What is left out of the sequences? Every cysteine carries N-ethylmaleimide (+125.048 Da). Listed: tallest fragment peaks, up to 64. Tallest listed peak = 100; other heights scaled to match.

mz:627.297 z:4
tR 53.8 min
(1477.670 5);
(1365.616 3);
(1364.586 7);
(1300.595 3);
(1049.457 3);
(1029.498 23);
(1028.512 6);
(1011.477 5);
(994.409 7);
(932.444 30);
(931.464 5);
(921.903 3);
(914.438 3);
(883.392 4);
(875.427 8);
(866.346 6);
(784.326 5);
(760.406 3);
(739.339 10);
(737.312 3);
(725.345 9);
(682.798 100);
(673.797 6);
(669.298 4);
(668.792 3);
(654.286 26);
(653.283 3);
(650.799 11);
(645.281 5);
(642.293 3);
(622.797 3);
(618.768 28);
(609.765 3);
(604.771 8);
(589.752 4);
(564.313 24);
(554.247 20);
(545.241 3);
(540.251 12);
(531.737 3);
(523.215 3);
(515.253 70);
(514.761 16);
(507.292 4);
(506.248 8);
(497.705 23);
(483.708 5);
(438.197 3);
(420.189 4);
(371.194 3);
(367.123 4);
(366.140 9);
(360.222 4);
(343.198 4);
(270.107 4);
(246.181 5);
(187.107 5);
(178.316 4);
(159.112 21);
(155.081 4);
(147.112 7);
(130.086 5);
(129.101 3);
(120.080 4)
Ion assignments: b12++ = 682.798, y10++ = 515.253, y9 = 932.444, b10++ = 618.768, b11++ = 654.286, y5 = 564.313, b8++ = 497.705, y10 = 1029.498, a2 = 159.112, b9++ = 554.247, b13++ = 739.339, y10-H2O++ = 506.248, y8 = 875.427, y1 = 147.112, b8 = 994.409, b12 = 1364.586, b12-H2O++ = 673.797, b7 = 866.346, b13 = 1477.670, b2 = 187.107, y2 = 246.181, y1-NH3 = 130.086, b11-H2O++ = 645.281, immonium F = 120.080, y3 = 360.222, int. PGD = 270.107, int. PGDN[Ammonia-loss] = 367.123, y3-NH3 = 343.198, int. PG = 155.081, y4 = 507.292, y1-H2O = 129.101, parent-H2O++++ = 622.797, y9-H2O = 914.438, int. EQL = 371.194, b10-H2O++ = 609.765, int. PGDN[Ammonia-loss]VG = 523.215, b12-CH4SO = 1300.595, b9-H2O++ = 545.241
Leading candidate: SVEM[Oxidation]HHEQLEAGLPGDN[Ammonia-loss]VGFNVK
Reliability: 0.45
Also possible: SVEMH[Oxidation]HEQLEAGLPGDN[Ammonia-loss]VGFNVK (prob. 0.15); SVEMHH[Oxidation]EQLEAGLPGDN[Ammonia-loss]VGFNVK (prob. 0.15)

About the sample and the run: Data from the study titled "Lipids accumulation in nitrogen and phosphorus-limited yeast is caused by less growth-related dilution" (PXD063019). The study's record names Yarrowia lipolytica and Rhodotorula toruloides. Experimental condition: strain: IFO0880; material: cells; method: label-free data-dependent acquisition, Orbitrap Fusion Lumos. Digestion was done with trypsin. Fragmentation: HCD.